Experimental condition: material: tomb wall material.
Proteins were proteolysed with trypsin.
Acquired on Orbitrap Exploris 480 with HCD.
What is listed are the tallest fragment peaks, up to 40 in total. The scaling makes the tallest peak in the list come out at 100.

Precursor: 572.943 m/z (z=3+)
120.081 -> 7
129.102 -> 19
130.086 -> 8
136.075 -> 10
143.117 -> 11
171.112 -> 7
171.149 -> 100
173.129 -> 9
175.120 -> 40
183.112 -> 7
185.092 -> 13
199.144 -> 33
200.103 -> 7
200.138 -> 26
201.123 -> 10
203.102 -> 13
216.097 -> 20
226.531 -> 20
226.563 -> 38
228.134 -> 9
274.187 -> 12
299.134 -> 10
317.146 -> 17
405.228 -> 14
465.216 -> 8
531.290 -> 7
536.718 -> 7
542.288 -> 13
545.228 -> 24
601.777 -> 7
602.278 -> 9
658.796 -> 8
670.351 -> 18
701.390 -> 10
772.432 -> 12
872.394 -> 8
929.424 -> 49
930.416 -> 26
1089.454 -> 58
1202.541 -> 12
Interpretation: VVTTNIC(+57.02)GSDQHMVR (moderate); LVTSNIC(+57.02)GSDQHMVR (very weak)
Measured neutral mass: 1715.807 Da
Marked peaks, taking the likeliest candidate: 175.120 (y1+), 274.187 (y2+), 405.228 (y3+), 542.288 (y4+), 670.351 (y5+), 872.394 (y7+), 929.424 (y8+), 465.216 (y8++), 1089.454 (y9+), 545.228 (y9++), 1202.541 (y10+), 601.777 (y10++), 658.796 (y11++), 199.144 (b2+), 536.718 (y9-NH3++), 171.149 (a2+), 173.129 (int. VT-CO), 183.112 (int. VT-H2O), 185.092 (int. TT-H2O), 200.138 (int. NI-CO), 201.123 (int. VT), 203.102 (int. TT), 216.097 (int. TN), 228.134 (int. NI), 299.134 (int. TTN-H2O), 317.146 (int. TTN), 602.278 (y10++ 13C)